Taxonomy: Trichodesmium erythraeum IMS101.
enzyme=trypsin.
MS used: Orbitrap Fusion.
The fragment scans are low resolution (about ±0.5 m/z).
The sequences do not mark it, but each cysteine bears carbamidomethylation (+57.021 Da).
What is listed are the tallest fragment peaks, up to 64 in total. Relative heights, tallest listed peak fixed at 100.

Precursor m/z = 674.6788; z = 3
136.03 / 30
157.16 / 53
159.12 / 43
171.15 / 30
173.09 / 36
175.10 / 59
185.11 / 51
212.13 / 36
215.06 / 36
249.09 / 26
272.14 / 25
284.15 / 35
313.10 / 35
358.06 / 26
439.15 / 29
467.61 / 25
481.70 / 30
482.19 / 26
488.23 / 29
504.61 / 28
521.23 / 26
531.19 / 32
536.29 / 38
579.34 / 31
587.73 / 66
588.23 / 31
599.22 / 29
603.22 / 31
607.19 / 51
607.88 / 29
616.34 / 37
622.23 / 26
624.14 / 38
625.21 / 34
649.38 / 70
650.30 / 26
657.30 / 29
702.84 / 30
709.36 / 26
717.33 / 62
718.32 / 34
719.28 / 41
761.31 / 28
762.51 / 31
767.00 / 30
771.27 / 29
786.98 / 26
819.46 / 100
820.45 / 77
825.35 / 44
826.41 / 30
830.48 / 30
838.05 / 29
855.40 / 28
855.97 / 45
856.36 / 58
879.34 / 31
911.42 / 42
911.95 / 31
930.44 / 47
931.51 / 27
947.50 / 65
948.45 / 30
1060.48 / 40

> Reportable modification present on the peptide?
No, none to report.

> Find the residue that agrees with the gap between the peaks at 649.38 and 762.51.
The residue matching the gap of 113.13 is leucine or isoleucine (L/I), residue mass 113.08.

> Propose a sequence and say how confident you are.
AIQHEMDHLQGILFVDR (confidence 0.99)

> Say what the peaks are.
a2 = 157.16 | y1 = 175.10 | b2 = 185.11 | y2-18 = 272.14 | b3 = 313.10 | b8^2+ = 481.70 | y9^2+ = 531.19 | y4 = 536.29 | b5 = 579.34 | y10^2+ = 599.22 | b11-17^2+ or b11-18^2+ = 622.23 | y5 = 649.38 | y5 M+1 = 650.30 | y11^2+ = 657.30 | y6 = 762.51 | y13^2+ = 786.98 | y7 = 819.46 | b7 = 825.35 | y14^2+ = 855.40 | y8 = 947.50 | y8 M+1 = 948.45 | y9 = 1060.48

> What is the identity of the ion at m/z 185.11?
The ion observed at m/z 185.11 is b2. It represents the first 2 residues (AI), charge 1+.

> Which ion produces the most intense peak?
The peak at m/z 819.46 belongs to y7, i.e. the last 7 residues (GILFVDR), charge 1+.

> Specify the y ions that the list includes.
y1, y4, y5, y6, y7, y8, y9, y10, y11, y13 and y14.

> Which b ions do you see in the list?
b2, b3, b5, b7 and b8.